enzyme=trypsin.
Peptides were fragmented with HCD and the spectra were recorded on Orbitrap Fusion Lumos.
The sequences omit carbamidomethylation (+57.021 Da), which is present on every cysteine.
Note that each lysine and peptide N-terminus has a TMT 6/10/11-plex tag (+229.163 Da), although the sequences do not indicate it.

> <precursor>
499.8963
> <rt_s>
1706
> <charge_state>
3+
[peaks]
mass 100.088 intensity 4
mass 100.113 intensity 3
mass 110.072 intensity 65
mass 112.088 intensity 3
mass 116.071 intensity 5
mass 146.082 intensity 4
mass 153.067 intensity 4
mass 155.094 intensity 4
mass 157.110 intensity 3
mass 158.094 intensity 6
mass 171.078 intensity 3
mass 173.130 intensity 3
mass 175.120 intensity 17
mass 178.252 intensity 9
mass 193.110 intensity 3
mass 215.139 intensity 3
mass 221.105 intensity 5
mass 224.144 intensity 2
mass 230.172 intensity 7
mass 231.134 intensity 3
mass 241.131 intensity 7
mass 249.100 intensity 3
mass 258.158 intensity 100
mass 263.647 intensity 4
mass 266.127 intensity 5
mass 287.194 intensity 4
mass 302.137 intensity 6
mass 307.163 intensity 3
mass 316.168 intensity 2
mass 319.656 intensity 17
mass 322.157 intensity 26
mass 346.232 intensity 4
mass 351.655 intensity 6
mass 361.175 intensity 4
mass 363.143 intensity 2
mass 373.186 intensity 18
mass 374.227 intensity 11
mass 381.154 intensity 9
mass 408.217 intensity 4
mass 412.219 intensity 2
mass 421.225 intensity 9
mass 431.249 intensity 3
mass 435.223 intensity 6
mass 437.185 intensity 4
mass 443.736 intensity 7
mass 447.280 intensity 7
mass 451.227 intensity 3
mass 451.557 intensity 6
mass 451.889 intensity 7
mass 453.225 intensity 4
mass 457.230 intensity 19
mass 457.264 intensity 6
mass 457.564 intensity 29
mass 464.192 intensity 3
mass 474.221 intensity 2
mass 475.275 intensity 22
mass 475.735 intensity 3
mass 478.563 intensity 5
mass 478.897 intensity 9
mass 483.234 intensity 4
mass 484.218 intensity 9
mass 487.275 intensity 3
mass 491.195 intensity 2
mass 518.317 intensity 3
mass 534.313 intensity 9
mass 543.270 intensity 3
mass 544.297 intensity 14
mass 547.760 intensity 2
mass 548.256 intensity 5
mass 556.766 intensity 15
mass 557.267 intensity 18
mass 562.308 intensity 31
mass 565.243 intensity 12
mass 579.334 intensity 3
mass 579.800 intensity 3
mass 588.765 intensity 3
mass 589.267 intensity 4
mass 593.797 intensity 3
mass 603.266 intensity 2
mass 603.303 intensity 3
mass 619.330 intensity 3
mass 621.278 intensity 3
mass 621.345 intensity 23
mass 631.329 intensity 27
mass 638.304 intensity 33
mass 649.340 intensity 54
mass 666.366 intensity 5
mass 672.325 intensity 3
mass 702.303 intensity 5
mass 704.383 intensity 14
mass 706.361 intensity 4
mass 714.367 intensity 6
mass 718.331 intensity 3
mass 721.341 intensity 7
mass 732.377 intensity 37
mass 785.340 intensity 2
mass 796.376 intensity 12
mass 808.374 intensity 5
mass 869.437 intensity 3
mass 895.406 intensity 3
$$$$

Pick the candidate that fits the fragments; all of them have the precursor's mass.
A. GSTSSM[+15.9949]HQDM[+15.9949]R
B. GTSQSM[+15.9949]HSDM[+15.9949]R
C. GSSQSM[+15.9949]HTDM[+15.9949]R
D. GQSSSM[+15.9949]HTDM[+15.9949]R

Pick A, GSTSSM[+15.9949]HQDM[+15.9949]R.

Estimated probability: 99%
Annotation:
* 258.16 = y2-CH4SO+
* 110.07 = imm H
* 649.34 = b5+
* 732.38 = b6-CH4SO+
* 638.30 = y5-CH4SO+
* 562.31 = b4+
* 631.33 = b5-H2O+
* 322.16 = y2+
* 621.35 = a5+
* 475.28 = b3+
* 373.19 = y3-CH4SO+
* 175.12 = y1+
* 319.66 = y5-CH4SO++
* 544.30 = b4-H2O+
* 796.38 = b6+
* 565.24 = y4+
* 374.23 = b2+
* 534.31 = a4+
* 381.15 = internal HQD
* 447.28 = a3+
* 230.17 = cleaved tag
* 158.09 = y1-NH3+
* 457.26 = b3-H2O+
* 351.66 = y5++
* 702.30 = y5+
* 478.56 = parent-CH4SO+++
* 287.19 = b1+
* 437.19 = y3+
* 346.23 = a2+
* 589.27 = b9++ isotope
* 153.07 = y2-NH3++
* 869.44 = b7-CH4SO+
* 112.09 = imm R-NH3
* 588.77 = b9++
* 157.11 = y1-H2O+
* 785.34 = y6-CH4SO+